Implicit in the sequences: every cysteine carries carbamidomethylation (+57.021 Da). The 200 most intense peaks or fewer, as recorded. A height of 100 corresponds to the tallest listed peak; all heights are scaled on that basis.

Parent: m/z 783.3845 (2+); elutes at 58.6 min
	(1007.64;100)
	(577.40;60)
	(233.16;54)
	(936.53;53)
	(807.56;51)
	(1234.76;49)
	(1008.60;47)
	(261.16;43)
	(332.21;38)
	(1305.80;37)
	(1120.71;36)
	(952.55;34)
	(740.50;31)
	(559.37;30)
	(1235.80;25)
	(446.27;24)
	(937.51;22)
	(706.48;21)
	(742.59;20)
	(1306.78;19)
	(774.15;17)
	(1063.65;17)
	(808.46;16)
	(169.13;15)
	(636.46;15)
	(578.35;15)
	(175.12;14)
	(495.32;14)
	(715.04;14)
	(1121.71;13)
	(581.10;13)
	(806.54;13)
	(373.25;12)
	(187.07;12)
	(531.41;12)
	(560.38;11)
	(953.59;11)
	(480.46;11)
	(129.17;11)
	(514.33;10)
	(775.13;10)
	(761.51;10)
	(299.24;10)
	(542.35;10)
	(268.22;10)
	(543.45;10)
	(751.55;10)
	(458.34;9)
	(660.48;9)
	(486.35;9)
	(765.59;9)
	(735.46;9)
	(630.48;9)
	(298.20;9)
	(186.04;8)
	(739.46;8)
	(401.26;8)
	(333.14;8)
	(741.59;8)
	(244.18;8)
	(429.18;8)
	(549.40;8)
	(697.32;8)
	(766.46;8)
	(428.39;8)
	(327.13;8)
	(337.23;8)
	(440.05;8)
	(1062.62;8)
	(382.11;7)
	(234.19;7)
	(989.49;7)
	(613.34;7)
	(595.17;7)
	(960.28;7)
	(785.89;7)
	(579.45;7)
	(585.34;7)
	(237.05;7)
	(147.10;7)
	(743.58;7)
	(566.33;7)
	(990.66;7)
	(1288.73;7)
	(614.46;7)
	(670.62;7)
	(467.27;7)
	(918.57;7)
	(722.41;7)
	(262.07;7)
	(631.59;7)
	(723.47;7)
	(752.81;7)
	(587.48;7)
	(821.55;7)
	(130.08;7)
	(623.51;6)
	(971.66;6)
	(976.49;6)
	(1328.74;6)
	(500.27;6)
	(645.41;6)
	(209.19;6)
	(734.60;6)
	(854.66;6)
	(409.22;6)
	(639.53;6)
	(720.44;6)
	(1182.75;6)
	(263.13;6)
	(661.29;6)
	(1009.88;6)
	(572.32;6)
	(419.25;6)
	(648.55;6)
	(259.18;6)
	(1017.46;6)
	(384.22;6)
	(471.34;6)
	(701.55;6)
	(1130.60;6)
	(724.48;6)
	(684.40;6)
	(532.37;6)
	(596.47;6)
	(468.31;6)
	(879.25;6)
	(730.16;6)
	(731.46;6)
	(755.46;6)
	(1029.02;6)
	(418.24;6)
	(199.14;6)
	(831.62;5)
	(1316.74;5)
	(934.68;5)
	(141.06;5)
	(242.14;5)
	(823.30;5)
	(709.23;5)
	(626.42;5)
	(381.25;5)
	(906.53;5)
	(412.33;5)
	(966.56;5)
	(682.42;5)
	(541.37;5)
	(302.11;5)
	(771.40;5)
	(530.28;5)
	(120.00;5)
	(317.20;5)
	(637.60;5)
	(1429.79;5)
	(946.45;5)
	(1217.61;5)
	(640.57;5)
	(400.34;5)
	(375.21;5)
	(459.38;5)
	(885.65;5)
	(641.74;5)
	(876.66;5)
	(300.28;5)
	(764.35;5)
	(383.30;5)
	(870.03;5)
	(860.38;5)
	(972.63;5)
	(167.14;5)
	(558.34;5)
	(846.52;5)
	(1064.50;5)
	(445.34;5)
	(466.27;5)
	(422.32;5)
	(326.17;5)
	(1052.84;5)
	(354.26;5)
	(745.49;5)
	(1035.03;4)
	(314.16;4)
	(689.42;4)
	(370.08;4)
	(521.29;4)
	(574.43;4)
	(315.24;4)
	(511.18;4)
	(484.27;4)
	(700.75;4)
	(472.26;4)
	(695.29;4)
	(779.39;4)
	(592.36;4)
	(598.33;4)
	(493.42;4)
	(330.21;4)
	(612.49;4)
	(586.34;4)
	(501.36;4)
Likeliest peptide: M[+15.9949]LANLAETEPASFR
Assignment confidence: 99%
Modifications: oxidation on M1
Calculated monoisotopic mass: 1564.7555 Da
Error: -0.7 ppm
Matched intensity: 42%
Bonds covered: 11 of 13
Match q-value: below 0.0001
From protein: Ribosomal protein L20, putative (TGME49_293310, A0A125YU12)
Residues: 85-98
Protein's organism: Toxoplasma gondii
Observed mass: 1564.754 Da
Order not fixed by the main ion series: M1-L2, S12-F13
Labelled peaks: 175.12 y1, 409.22 y3, 480.46 y4, 577.40 y5, 706.48 y6, 807.56 y7, 936.53 y8, 1007.64 y9, 1120.71 y10, 1234.76 y11, 1305.80 y12, 261.16 b2, 332.21 b3, 446.27 b4, 559.37 b5, 630.48 b6, 689.42 y6-NH3, 918.57 y8-H2O, 1288.73 y12-NH3, 428.39 b4-H2O, 429.18 b4-NH3, 541.37 b5-H2O, 542.35 b5-NH3, 612.49 b6-H2O, 613.34 b6-NH3, 233.16 a2, 531.41 a5, 578.35 y5 iso1, 808.46 y7 iso1, 937.51 y8 iso1, 1008.60 y9 iso1, 1121.71 y10 iso1, 1235.80 y11 iso1, 1306.78 y12 iso1

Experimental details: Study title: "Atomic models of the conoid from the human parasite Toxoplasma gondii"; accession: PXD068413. Sampled organism(s): Toxoplasma gondii. The digestion used trypsin. Data were collected on Orbitrap Eclipse. Fragment masses are of low resolution, good to about 0.5 m/z.